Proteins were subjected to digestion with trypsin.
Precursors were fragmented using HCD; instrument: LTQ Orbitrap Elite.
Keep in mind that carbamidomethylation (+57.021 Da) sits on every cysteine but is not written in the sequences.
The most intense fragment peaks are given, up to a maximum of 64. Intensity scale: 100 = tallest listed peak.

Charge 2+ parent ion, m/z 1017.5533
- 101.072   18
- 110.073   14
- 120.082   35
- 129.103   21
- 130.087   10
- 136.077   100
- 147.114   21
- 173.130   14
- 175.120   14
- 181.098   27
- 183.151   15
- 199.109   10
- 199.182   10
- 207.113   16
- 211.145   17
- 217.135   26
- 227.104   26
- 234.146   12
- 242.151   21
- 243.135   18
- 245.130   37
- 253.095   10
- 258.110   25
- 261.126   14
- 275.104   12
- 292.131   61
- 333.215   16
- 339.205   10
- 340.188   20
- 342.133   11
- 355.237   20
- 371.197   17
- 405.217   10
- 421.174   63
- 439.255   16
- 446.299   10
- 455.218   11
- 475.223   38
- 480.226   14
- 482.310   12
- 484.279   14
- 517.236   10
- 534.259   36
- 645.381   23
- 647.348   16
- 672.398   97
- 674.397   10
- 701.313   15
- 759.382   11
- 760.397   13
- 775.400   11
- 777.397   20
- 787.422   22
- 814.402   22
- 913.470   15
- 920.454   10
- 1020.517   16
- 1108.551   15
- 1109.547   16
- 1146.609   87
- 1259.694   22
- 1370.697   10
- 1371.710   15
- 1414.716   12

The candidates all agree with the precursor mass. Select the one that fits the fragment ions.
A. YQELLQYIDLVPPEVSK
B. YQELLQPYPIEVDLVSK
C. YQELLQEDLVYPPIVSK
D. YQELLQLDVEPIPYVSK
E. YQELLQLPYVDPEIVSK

YQELLQLPYVDPEIVSK, candidate E.

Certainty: 0.99
Peak identities:
* 136.077 = immonium Y
* 672.398 = y6
* 1146.609 = y10
* 421.174 = b3
* 292.131 = b2
* 475.223 = PYVD internal
* 534.259 = b4
* 227.104 = PE internal
* 258.110 = QE internal
* 787.422 = y7
* 1259.694 = y11
* 242.151 = LQ internal
* 147.114 = y1
* 129.103 = y1-18
* 355.237 = LLQ internal
* 340.188 = PEI internal
* 243.135 = EL internal
* 101.072 = immonium Q
* 371.197 = QEL internal
* 211.145 = LP internal
* 439.255 = PEIV internal
* 647.348 = b5
* 333.215 = y3
* 183.151 = LP-28 internal
* 701.313 = PYVDPE internal
* 484.279 = QELL internal
* 261.126 = PY internal
* 234.146 = y2
* 275.104 = b2-17
* 775.400 = b6
* 342.133 = DPE internal
* 455.218 = DPEI internal
* 339.205 = QLP internal
* 517.236 = b4-17
* 446.299 = y4
* 199.109 = PE-28 internal
* 130.087 = y1-17